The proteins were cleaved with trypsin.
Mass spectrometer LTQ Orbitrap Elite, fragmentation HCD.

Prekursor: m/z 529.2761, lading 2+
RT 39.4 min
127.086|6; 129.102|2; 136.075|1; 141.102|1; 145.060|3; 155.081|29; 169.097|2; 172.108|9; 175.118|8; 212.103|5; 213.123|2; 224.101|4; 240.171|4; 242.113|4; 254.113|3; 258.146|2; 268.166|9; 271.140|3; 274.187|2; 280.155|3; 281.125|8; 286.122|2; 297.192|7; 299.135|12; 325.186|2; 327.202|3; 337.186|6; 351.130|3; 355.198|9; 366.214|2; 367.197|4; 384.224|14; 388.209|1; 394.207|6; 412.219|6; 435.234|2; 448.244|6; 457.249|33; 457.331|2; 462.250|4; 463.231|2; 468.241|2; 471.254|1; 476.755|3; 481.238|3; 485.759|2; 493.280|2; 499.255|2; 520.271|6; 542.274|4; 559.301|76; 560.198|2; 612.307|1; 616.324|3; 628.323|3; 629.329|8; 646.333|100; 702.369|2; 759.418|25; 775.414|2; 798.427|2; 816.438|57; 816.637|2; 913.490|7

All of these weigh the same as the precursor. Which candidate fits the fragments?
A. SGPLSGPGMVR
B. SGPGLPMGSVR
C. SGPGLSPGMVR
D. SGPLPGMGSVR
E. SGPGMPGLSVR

Result: C, SGPGLSPGMVR.

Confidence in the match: very strong
Peaks accounted for: 175.118 = y1 +R, 274.187 = y2 +V, 462.250 = y4 +GM, 559.301 = y5 +P, 280.155 = y5^2, 646.333 = y6 +S, 759.418 = y7 +L, 816.438 = y8 +G, 913.490 = y9 +P, 457.249 = y9^2, 485.759 = y10^2 +G, 145.060 = b2 +SG, 242.113 = b3 +P, 299.135 = b4 +G, 412.219 = b5 +L, 499.255 = b6 +S, 542.274 = y5-17, 628.323 = y6-18, 798.427 = y8-18, 448.244 = y9-18^2, 476.755 = y10-18^2, 224.101 = b3-18, 281.125 = b4-18, 394.207 = b5-18, 481.238 = b6-18, 271.140 = a4, 384.224 = a5, 471.254 = a6, 520.271 = prec-18^2, 127.086 = internal GP-28, 155.081 = internal GP, 212.103 = internal GPG, 258.146 = internal GLS, 268.166 = internal PGL, 286.122 = internal PGM, 325.186 = internal GPGL, 355.198 = internal PGLS